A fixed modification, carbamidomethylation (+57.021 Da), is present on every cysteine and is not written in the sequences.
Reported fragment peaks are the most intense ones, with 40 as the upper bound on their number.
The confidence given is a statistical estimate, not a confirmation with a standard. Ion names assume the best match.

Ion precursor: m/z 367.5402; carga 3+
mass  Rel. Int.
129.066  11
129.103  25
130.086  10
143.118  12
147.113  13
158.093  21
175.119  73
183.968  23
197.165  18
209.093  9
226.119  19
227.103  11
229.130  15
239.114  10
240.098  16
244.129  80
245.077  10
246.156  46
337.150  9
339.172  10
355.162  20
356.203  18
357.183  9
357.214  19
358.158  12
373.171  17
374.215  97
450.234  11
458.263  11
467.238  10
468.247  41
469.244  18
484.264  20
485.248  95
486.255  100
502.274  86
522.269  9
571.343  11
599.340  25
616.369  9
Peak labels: y1-NH3 at 158.093, y1 at 175.119, b2-H2O at 226.119, b2-NH3 at 227.103, y2-NH3 at 229.130, b2 at 244.129, internal DE at 245.077, y2 at 246.156, b3-H2O at 355.162, y3-H2O at 356.203, internal DEL at 358.158, b3 at 373.171, y3 at 374.215, a4 at 458.263, b4-H2O at 468.247, y4-H2O at 484.264, y4-NH3 at 485.248, b4 at 486.255, y4 at 502.274, a5 at 571.343, b5 at 599.340
Proposed peptide: KDELLQQAR, probability 0.99
Mass error: +0.2 ppm; Intensity explained: 77%; Bond coverage: 7 of 8; Organism: Homo sapiens

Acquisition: Sample from Homo sapiens. The sample was digested using trypsin. Fragmentation: HCD.